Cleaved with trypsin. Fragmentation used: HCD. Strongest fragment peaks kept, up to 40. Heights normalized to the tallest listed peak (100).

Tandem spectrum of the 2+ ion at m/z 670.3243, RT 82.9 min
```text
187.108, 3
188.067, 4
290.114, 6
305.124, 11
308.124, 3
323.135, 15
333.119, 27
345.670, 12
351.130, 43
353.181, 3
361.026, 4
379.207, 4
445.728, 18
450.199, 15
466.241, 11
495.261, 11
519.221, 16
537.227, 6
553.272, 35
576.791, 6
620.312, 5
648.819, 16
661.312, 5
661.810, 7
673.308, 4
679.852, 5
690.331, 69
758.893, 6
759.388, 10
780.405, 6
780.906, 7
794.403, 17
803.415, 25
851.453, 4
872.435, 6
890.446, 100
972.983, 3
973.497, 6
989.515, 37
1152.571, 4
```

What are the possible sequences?
[Carbamyl]-GSYVSIHSSGFR - 99%

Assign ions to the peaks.
379.207: y3 | 466.241: y4 | 553.272: y5 | 690.331: y6 | 345.670: y6(2+) | 803.415: y7 | 890.446: y8 | 445.728: y8(2+) | 989.515: y9 | 495.261: y9(2+) | 1152.571: y10 | 576.791: y10(2+) | 620.312: y11(2+) | 188.067: b2 | 351.130: b3 | 450.199: b4 | 537.227: b5 | 673.308: y6-17 | 872.435: y8-18 | 333.119: b3-18 | 519.221: b5-18 | 323.135: a3 | 661.312: prec-18(2+) | 661.810: prec-17(2+) | 187.108: int VS

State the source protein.
ATP-dependent RNA helicase DDX39A (DDX39A, O00148), residues 36 to 47; number of other genes with the same peptide: 1.